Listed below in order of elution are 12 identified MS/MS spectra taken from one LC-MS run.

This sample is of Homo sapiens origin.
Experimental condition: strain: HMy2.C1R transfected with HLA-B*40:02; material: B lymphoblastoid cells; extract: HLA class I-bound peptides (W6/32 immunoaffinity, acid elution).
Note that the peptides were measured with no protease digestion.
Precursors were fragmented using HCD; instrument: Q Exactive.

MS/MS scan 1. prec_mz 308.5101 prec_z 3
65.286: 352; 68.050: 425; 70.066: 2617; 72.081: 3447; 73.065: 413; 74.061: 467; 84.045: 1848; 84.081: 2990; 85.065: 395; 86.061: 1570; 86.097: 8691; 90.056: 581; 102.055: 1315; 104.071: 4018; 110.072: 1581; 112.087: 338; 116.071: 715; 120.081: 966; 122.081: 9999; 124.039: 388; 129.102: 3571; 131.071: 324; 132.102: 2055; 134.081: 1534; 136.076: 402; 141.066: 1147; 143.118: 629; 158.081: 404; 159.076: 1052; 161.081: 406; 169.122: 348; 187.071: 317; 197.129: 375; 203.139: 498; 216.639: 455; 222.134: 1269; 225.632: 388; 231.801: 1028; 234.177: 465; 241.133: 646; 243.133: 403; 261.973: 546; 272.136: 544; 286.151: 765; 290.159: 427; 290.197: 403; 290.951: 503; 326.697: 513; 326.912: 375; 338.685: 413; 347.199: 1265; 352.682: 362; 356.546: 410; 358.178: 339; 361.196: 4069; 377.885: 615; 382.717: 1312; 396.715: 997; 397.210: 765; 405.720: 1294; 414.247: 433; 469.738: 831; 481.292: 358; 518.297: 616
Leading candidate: RDGRVHAL
Conf.: highly likely, 90%
Elemental formula: C38H66N16O11
Neutral mass: 922.508 Da
Fragment annotation:
mz,ion
132.102,y1 +L
203.139,y2 +A
326.697,y6^2
272.136,b2 +RD
243.133,b4^2 +GR
361.196,b6^2 +VH
396.715,b7^2 +A
352.682,b6-NH3^2
72.081,imm V
86.097,imm L/I
110.072,imm H
112.087,imm R-NH3

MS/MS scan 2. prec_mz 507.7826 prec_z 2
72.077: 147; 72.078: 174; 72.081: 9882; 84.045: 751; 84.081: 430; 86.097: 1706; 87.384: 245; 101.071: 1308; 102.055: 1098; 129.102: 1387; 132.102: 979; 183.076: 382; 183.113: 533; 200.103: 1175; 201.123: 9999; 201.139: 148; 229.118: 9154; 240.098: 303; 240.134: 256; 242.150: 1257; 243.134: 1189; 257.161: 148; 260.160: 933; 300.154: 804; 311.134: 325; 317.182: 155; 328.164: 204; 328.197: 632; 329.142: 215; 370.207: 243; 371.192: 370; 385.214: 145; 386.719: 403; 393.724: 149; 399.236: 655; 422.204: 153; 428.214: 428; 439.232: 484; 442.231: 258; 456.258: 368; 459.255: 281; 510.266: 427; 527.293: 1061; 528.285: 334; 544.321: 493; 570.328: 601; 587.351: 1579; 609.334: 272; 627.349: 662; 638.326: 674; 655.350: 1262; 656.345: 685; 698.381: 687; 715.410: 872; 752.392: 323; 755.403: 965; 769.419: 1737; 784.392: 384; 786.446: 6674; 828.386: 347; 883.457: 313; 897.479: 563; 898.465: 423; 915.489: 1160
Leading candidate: VEAQKAQQL
Conf.: almost certain, 99%
Elemental formula: C43H75N13O15
Neutral mass: 1013.551 Da
Fragment annotation:
mz,ion
132.102,y1 +L
260.160,y2 +Q
459.255,y4 +AQ
587.351,y5 +K
715.410,y6 +Q
786.446,y7 +A
393.724,y7^2
915.489,y8 +E
229.118,b2 +VE
300.154,b3 +A
428.214,b4 +Q
627.349,b6 +KA
755.403,b7 +Q
883.457,b8 +Q
442.231,b8^2
242.150,y2-H2O
243.134,y2-NH3
370.207,y3-H2O
371.192,y3-NH3
570.328,y5-NH3
698.381,y6-NH3
769.419,y7-NH3
385.214,y7-NH3^2
897.479,y8-H2O
898.465,y8-NH3
609.334,b6-H2O
201.123,a2
200.103,int(AQ)
257.161,int(QK)
311.134,int(EAQ-H2O)
328.164,int(AQQ)
328.197,int(AQK)
329.142,int(EAQ)
399.236,int(AQKA)
456.258,int(QKAQ)
72.081,imm V
84.045,imm E-H2O
84.081,imm K-NH3
86.097,imm L/I
101.071,imm Q
102.055,imm E

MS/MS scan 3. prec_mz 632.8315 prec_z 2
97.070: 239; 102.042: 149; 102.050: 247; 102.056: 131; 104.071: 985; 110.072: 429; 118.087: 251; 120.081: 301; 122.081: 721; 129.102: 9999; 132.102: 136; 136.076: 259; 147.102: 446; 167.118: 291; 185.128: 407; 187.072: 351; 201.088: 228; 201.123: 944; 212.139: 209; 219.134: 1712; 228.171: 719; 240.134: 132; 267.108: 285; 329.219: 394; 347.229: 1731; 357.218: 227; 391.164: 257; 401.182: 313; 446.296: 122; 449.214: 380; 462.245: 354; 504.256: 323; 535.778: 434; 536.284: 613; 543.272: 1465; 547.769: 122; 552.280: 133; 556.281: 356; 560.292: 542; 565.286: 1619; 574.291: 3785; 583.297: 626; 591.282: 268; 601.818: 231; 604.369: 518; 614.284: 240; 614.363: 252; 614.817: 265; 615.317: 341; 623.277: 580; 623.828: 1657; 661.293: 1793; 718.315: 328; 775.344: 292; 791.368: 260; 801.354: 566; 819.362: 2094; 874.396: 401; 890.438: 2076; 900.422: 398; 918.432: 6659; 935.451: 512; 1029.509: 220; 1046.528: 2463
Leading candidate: REYPDGTVKTV
Conf.: almost certain, 99%
Elemental formula: C55H89N15O19
Neutral mass: 1263.648 Da
Fragment annotation:
mz,ion
118.087,y1 +V
219.134,y2 +T
347.229,y3 +K
446.296,y4 +V
604.369,y6 +GT
449.214,b3 +REY
661.293,b5 +PD
718.315,b6 +G
819.362,b7 +T
918.432,b8 +V
1046.528,b9 +K
574.291,b10^2 +T
201.123,y2-H2O
329.219,y3-H2O
801.354,b7-H2O
401.182,b7-H2O^2
900.422,b8-H2O
1029.509,b9-NH3
565.286,b10-H2O^2
791.368,a7
890.438,a8
623.828,prec-H2O^2
228.171,int(VK)
102.056,imm E
136.076,imm Y

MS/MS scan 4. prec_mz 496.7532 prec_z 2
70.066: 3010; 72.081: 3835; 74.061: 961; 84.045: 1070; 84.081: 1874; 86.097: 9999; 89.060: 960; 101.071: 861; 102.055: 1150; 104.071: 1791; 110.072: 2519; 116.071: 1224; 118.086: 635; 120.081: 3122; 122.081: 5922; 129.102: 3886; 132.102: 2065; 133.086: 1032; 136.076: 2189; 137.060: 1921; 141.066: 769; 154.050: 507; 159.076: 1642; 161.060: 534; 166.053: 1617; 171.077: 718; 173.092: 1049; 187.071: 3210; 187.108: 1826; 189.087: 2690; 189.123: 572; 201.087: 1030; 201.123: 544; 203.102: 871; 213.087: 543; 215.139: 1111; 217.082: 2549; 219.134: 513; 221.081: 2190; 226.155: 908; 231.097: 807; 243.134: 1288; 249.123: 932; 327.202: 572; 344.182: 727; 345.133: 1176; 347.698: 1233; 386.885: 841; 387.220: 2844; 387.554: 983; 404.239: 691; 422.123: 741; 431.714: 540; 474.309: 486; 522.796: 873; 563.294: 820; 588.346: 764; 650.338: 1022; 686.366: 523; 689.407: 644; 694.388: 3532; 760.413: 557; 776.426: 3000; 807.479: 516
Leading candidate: SESTNSVRL
Conf.: almost certain, 99%
Elemental formula: C39H69N13O17
Neutral mass: 991.492 Da
Fragment annotation:
mz,ion
132.102,y1 +L
588.346,y5
776.426,y7 +ST
217.082,b2 +SE
189.087,a2
72.081,imm V
74.061,imm T
84.045,imm E-H2O
86.097,imm L/I
102.055,imm E

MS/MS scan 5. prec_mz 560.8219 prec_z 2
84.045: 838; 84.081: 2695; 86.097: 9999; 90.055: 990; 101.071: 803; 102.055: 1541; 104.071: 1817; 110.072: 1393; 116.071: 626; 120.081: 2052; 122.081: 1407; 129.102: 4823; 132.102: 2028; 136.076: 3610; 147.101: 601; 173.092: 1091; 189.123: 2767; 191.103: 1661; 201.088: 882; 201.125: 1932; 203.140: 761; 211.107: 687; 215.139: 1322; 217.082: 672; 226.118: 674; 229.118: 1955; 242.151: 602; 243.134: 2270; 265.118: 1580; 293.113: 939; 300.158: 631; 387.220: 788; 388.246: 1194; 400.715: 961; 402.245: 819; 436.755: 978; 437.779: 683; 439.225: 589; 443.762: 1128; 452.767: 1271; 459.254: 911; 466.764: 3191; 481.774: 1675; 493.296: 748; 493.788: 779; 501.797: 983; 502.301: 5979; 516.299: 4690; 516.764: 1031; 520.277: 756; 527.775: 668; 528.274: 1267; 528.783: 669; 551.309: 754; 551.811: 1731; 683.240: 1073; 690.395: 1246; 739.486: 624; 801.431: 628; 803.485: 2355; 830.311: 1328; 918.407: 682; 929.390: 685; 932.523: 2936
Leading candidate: YERKLIEVA
Conf.: highly likely, 95%
Elemental formula: C51H85N13O15
Neutral mass: 1119.629 Da
Fragment annotation:
mz,ion
90.055,y1 +A
189.123,y2 +V
293.113,b2 +YE
690.395,b5 +RKL
803.485,b6 +I
402.245,b6^2
932.523,b7 +E
466.764,b7^2
516.299,b8^2 +V
300.158,y3-H2O
265.118,a2
551.811,prec-H2O^2
84.045,imm E-H2O
84.081,imm K-NH3
86.097,imm L/I
102.055,imm E
136.076,imm Y

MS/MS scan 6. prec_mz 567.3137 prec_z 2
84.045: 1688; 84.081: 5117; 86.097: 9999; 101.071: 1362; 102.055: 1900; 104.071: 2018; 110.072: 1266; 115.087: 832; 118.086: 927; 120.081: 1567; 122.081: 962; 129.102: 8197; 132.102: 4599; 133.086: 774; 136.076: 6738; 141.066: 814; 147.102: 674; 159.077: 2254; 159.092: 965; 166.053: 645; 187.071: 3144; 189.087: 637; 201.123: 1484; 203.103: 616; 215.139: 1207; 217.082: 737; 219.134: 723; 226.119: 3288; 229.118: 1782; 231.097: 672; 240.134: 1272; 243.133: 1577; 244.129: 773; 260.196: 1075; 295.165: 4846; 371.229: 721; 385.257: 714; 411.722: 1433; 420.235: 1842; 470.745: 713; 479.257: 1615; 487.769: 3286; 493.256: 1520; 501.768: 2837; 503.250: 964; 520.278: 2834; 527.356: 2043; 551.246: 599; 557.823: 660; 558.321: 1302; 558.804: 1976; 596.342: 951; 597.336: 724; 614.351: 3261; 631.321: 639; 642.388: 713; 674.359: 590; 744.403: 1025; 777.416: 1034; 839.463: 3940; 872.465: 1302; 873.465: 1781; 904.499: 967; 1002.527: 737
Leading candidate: KDKELPQYL
Conf.: almost certain, 99%
Elemental formula: C52H84N12O16
Neutral mass: 1132.613 Da
Fragment annotation:
mz,ion
132.102,y1 +L
295.165,y2 +Y
520.278,y4 +PQ
244.129,b2 +KD
614.351,b5 +KEL
839.463,b7 +PQ
420.235,b7^2
1002.527,b8 +Y
501.768,b8^2
503.250,y4-NH3
873.465,y7-NH3
226.119,b2-H2O
596.342,b5-H2O
411.722,b7-NH3^2
493.256,b8-NH3^2
558.804,prec-NH3^2
215.139,int(EL-CO)
243.133,int(EL)
371.229,int(KEL)
84.045,imm E-H2O
84.081,imm K-NH3
86.097,imm L/I
101.071,imm Q
102.055,imm E
136.076,imm Y

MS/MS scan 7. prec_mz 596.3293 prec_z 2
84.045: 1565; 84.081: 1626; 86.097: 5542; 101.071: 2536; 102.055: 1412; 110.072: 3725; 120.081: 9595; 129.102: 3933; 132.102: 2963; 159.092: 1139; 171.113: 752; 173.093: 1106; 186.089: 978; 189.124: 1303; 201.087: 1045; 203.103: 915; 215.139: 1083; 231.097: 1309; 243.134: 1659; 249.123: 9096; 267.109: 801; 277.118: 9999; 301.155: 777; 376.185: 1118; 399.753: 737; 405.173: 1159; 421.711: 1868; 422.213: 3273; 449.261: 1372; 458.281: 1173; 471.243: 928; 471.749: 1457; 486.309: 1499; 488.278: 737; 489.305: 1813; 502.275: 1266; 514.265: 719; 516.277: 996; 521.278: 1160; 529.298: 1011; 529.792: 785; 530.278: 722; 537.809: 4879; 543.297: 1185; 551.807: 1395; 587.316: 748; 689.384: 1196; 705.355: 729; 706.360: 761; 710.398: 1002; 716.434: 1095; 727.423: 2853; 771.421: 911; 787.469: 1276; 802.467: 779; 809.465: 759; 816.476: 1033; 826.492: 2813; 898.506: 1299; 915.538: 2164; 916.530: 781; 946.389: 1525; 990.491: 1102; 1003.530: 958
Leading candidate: FEVKKWNAVA
Conf.: highly likely, 90%
Elemental formula: C57H86N14O14
Neutral mass: 1190.644 Da
Fragment annotation:
mz,ion
189.124,y2 +VA
816.476,y7
915.538,y8 +V
458.281,y8^2
277.118,b2 +FE
376.185,b3 +V
1003.530,b8
502.275,b8^2
551.807,b9^2 +V
171.113,y2-H2O
898.506,y8-NH3
543.297,b9-NH3^2
249.123,a2
587.316,prec-H2O^2
84.045,imm E-H2O
84.081,imm K-NH3
102.055,imm E
120.081,imm F
159.092,imm W

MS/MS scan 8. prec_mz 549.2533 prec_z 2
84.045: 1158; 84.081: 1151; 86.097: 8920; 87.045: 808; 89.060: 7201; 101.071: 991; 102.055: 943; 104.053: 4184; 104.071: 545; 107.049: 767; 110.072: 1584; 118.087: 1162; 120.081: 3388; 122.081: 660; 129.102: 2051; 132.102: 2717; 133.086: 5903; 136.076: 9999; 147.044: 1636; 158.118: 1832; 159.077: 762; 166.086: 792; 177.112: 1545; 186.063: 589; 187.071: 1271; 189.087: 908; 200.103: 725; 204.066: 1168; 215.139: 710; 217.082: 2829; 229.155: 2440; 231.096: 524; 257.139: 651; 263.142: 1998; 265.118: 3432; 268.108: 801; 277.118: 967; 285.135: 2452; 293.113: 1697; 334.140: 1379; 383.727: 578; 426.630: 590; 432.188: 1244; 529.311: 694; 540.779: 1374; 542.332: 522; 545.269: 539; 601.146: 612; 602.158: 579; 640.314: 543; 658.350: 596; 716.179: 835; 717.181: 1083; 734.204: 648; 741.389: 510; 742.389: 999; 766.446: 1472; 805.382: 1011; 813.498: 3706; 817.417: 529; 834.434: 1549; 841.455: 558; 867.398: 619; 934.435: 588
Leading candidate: YEM[Oxidation]ILHEF
Conf.: almost certain, 99%
Elemental formula: C51H72N10O15S
Neutral mass: 1096.492 Da
Fragment annotation:
mz,ion
166.086,y1 +F
432.188,y3 +HE
545.269,y4 +L
658.350,y5 +I
805.382,y6 +M[Oxidation]
934.435,y7 +E
293.113,b2 +YE
277.118,y2-H2O
741.389,y6-CH4SO
265.118,a2
84.045,imm E-H2O
86.097,imm L/I
102.055,imm E
104.053,imm M
110.072,imm H
120.081,imm F
136.076,imm Y

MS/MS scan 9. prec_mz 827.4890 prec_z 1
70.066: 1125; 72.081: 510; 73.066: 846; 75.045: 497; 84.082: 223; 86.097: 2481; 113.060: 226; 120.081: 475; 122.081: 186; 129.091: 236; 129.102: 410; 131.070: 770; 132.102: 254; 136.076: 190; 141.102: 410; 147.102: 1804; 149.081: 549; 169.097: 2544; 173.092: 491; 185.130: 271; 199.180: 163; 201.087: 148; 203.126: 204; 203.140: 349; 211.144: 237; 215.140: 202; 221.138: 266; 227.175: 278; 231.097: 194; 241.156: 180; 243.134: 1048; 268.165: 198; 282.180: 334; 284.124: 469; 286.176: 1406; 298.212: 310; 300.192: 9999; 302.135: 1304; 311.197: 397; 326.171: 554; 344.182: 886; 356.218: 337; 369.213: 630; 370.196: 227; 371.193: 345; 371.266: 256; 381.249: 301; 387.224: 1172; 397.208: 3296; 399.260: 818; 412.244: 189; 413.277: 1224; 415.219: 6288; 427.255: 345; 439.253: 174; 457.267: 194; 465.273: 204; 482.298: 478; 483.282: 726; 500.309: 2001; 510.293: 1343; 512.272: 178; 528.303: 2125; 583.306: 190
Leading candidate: IETALPAL
Conf.: almost certain, 99%
Elemental formula: C38H66N8O12
Neutral mass: 826.482 Da
Fragment annotation:
mz,ion
132.102,y1 +L
203.140,y2 +A
300.192,y3 +P
413.277,y4 +L
243.134,b2 +IE
344.182,b3 +T
415.219,b4 +A
528.303,b5 +L
185.130,y2-H2O
282.180,y3-H2O
397.208,b4-H2O
510.293,b5-H2O
215.140,a2
387.224,a4
500.309,a5
141.102,int(PA-CO)
169.097,int(PA)
173.092,int(TA)
211.144,int(LP)
231.097,int(ET)
268.165,int(TAL-H2O)
284.124,int(ETA-H2O)
286.176,int(TAL)
302.135,int(ETA)
70.066,imm P
86.097,imm L/I

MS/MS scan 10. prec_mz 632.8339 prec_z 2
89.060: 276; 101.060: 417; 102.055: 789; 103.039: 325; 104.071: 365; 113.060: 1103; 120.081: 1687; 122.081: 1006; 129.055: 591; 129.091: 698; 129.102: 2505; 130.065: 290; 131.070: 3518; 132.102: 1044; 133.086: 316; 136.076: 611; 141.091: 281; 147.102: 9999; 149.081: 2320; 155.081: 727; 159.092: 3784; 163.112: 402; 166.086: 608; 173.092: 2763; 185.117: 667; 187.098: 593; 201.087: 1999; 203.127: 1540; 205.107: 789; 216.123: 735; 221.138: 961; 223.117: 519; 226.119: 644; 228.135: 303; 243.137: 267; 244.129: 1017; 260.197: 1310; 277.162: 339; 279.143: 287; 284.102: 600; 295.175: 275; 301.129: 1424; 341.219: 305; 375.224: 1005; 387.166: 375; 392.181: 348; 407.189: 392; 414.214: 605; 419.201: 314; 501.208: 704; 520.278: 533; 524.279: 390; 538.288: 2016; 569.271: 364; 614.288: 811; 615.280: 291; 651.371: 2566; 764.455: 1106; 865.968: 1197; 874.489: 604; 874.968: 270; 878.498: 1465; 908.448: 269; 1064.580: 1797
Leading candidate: AEWNILYDKL
Conf.: almost certain, 99%
Elemental formula: C60H89N13O17
Neutral mass: 1263.653 Da
Fragment annotation:
mz,ion
132.102,y1 +L
260.197,y2 +K
375.224,y3 +D
538.288,y4 +Y
651.371,y5 +L
764.455,y6 +I
878.498,y7 +N
1064.580,y8 +W
201.087,b2 +AE
387.166,b3 +W
501.208,b4 +N
614.288,b5 +I
520.278,y4-H2O
524.279,y8-NH3^2
173.092,a2
341.219,int(NIL)
392.181,int(LYD)
407.189,int(YDK)
414.214,int(WNI)
102.055,imm E
136.076,imm Y
159.092,imm W

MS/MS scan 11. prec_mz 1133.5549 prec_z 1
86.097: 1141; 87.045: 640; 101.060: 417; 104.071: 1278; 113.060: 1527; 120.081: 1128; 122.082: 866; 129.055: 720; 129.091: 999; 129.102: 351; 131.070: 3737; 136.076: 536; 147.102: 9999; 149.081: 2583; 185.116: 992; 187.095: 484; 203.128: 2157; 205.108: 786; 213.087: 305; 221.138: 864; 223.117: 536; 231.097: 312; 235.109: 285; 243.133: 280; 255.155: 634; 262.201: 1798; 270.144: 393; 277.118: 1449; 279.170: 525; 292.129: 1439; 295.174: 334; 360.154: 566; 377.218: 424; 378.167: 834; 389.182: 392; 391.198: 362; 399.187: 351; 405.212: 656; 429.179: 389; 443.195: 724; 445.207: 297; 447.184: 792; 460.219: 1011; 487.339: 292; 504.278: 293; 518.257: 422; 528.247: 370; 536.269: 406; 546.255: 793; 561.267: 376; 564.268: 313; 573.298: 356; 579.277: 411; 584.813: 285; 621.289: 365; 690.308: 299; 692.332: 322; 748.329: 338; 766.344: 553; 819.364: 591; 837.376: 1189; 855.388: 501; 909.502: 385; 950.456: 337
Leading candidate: FETSVGYAIF
Conf.: almost certain, 99%
Elemental formula: C55H76N10O16
Neutral mass: 1132.548 Da
Fragment annotation:
mz,ion
279.170,y2 +IF
277.118,b2 +FE
378.167,b3 +T
564.268,b5 +SV
621.289,b6 +G
855.388,b8 +YA
546.255,b5-H2O
766.344,b7-H2O
837.376,b8-H2O
950.456,b9-H2O
536.269,a5
86.097,imm L/I
120.081,imm F
136.076,imm Y

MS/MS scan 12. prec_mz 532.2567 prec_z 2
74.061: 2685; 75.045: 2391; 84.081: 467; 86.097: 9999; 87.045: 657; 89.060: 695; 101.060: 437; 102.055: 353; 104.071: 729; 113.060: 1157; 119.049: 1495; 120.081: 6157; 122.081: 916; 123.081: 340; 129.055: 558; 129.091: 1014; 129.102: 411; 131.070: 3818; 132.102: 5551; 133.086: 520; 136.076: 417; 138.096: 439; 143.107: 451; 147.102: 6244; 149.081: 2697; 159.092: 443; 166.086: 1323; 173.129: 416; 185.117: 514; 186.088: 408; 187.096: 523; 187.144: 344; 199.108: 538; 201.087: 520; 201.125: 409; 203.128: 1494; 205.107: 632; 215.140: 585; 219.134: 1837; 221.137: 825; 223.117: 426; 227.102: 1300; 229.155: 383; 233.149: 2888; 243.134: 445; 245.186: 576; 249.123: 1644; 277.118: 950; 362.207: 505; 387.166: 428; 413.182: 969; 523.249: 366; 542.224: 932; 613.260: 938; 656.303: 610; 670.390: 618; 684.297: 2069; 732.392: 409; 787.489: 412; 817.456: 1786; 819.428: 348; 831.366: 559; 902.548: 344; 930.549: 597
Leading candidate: PEWEAAFTL
Conf.: almost certain, 99%
Elemental formula: C51H70N10O15
Neutral mass: 1062.499 Da
Fragment annotation:
mz,ion
132.102,y1 +L
233.149,y2 +T
227.102,b2 +PE
413.182,b3 +W
542.224,b4 +E
613.260,b5 +A
684.297,b6 +A
831.366,b7 +F
215.140,y2-H2O
362.207,y3-H2O
199.108,a2
656.303,a6
523.249,prec-H2O^2
201.087,int(EA)
249.123,int(FT)
387.166,int(WEA)
74.061,imm T
86.097,imm L/I
102.055,imm E
120.081,imm F
159.092,imm W